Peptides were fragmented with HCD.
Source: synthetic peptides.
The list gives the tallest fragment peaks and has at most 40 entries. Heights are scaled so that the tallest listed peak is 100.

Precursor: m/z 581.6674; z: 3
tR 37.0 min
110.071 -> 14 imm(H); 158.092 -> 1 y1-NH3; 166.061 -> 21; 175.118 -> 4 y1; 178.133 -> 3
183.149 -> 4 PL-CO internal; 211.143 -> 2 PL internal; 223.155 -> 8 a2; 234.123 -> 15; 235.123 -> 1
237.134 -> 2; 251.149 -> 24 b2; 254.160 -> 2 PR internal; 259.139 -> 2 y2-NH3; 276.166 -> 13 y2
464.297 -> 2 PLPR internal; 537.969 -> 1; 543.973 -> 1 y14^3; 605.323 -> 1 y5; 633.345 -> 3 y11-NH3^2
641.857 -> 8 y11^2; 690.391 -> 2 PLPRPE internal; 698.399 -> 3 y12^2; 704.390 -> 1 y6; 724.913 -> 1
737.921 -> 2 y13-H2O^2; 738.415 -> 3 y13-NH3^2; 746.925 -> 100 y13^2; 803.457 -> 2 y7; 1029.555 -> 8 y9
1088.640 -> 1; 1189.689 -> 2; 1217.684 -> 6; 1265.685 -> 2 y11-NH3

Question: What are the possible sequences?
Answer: IHPLPRPEVVSLETR
Certainty: near certain, 99%